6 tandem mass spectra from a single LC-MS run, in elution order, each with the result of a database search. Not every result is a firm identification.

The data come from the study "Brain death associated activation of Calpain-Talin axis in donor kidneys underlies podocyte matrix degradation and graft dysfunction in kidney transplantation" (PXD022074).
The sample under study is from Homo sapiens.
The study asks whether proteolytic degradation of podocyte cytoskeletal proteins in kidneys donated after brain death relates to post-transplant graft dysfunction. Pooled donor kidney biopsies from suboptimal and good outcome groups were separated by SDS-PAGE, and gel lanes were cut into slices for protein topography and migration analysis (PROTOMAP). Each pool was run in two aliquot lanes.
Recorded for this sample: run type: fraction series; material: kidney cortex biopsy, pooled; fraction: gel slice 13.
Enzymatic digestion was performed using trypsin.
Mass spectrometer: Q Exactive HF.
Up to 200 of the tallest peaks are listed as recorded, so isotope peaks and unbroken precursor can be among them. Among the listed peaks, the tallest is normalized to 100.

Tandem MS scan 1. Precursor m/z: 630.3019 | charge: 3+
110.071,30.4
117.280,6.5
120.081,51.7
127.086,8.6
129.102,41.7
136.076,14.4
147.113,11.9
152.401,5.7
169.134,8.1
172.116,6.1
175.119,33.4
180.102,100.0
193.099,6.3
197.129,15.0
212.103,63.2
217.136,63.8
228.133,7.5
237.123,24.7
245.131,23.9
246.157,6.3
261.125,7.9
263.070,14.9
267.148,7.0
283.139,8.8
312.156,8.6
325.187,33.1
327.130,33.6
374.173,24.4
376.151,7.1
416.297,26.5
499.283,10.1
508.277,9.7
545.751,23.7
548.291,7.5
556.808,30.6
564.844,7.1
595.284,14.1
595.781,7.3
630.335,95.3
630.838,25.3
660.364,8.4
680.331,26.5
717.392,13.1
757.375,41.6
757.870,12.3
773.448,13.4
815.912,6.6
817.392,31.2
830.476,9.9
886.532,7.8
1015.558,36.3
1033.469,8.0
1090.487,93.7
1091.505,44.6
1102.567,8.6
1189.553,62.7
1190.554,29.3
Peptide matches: {"IM(ox)DPNIVGSEHYD(cam)VAR": "70%"}
Identified fragments: 110.071 [imm. H], 136.076 [imm. Y], 175.119 [y1], 197.129 [b2-CH4SO], 246.157 [y2], 261.125 [b2], 312.156 [b3-CH4SO], 325.187 [internal PNI], 327.130 [internal DPN], 376.151 [b3], 545.751 [y9^2+], 595.284 [y10^2+], 595.781 [y10^2+ iso1], 680.331 [y5], 757.375 [y13^2+], 757.870 [y13^2+ iso1], 817.392 [y6], 1033.469 [y8], 1090.487 [y9], 1189.553 [y10], 1190.554 [y10 iso1]

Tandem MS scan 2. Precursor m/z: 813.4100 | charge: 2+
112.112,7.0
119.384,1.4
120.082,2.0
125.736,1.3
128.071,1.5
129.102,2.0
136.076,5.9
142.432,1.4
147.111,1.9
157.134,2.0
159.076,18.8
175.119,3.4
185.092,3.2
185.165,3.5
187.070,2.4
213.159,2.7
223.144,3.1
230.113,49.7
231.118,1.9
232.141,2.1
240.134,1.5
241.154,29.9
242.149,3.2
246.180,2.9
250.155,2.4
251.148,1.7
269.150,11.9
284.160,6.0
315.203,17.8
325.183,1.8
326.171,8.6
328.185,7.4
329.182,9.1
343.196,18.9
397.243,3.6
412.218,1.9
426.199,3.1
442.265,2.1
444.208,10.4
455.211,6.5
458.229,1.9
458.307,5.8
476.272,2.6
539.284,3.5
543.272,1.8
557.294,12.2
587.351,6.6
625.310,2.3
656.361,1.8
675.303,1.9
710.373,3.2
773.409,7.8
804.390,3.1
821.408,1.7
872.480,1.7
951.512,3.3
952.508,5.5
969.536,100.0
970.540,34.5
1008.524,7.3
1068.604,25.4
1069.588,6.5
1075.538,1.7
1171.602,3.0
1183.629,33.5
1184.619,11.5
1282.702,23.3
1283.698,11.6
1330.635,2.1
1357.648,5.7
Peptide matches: {"(+26)-ELGEYGLQAYTEVK": "75%"}
Identified fragments: 128.071 [a1], 129.102 [y1-H2O], 136.076 [imm. Y], 147.111 [y1], 241.154 [a2], 246.180 [y2], 269.150 [b2], 326.171 [b3], 455.211 [b4], 476.272 [y4], 675.303 [b6], 710.373 [y6], 804.390 [precursor-H2O^2+], 821.408 [y7-NH3], 951.512 [y8], 1008.524 [y9], 1171.602 [y10], 1357.648 [y12]

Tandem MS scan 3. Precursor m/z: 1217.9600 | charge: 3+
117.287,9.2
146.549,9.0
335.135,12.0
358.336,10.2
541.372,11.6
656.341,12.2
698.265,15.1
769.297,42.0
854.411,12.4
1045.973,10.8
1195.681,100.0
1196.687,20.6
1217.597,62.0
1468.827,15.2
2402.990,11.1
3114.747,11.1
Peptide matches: {"GNYLVDVDGNRM(ox)LDLYSQISSVPIGYSHPALLK as its M+1 isotope": "55%"}
Identified fragments: 335.135 [b3], 541.372 [y5], 1195.681 [y11], 1196.687 [y11 iso1], 1468.827 [y14]

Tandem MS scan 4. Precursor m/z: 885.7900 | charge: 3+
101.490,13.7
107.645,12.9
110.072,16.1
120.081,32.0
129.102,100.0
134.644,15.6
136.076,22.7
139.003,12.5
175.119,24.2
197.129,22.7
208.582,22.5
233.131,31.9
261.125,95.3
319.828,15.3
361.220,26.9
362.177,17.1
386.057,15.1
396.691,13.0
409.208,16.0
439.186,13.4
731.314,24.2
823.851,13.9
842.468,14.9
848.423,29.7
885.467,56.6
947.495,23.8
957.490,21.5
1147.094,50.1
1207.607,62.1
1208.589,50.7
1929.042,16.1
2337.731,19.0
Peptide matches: {"M(ox)LTPAFHYDILKPYVGLMADSVR as its M+2 isotope": "90%"}
Share of listed intensity explained: 52%
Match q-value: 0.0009
Taxon: Homo sapiens
Identified fragments: 110.072 [imm. H], 120.081 [imm. F], 136.076 [imm. Y], 175.119 [y1], 197.129 [b2-CH4SO], 233.131 [a2], 261.125 [b2], 361.220 [y3], 362.177 [b3], 731.314 [internal PAFHYD], 848.423 [y8], 947.495 [y9], 1147.094 [b20^2+], 1207.607 [y11]

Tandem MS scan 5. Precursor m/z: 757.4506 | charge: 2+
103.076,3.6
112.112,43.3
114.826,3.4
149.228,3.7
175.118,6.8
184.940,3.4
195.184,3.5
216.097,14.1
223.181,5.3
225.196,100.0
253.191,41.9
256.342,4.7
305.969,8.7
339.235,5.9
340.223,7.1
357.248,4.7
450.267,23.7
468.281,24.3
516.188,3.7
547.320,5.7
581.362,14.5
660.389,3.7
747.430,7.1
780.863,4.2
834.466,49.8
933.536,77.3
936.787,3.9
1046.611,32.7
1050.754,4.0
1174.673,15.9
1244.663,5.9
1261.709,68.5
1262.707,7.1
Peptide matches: {"(+26)-LISQIVSSITASLR": "80%"}
Identified fragments: 112.112 [a1], 175.118 [y1], 216.097 [internal SQ], 225.196 [a2], 253.191 [b2], 340.223 [b3], 450.267 [b4-H2O], 468.281 [b4], 547.320 [y5], 581.362 [b5], 747.430 [y7], 834.466 [y8], 933.536 [y9], 1046.611 [y10], 1174.673 [y11], 1261.709 [y12], 1262.707 [y12 iso1]

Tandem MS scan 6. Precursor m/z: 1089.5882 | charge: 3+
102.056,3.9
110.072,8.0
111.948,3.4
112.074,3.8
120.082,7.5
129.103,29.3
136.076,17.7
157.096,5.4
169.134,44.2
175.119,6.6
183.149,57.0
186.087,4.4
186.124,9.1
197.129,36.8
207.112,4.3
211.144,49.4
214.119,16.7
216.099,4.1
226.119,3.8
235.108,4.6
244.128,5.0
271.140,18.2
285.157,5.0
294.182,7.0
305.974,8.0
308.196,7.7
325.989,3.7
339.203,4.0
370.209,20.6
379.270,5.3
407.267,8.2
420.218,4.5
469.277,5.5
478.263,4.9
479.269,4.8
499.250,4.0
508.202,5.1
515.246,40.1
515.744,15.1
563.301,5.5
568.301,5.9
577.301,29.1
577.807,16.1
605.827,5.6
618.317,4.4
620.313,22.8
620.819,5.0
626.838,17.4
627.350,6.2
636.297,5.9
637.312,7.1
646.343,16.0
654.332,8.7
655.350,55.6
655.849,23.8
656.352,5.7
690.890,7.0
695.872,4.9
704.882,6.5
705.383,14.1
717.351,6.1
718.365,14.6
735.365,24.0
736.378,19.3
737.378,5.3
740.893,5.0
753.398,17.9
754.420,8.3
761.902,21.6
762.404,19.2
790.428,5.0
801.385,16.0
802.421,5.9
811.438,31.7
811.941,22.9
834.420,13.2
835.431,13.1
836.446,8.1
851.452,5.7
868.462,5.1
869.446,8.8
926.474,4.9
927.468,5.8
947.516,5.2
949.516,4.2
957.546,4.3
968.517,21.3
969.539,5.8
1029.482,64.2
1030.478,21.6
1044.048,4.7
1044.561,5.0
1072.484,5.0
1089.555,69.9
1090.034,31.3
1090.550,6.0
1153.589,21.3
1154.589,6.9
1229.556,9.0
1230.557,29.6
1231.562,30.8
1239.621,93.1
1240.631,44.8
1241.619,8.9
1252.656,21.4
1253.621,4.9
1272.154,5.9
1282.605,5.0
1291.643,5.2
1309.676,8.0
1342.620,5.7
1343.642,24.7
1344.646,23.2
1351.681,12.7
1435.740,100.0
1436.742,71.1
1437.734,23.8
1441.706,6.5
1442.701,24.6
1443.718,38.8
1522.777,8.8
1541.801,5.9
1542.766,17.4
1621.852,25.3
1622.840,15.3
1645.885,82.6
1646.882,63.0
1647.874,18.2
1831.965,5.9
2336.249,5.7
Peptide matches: no reliable match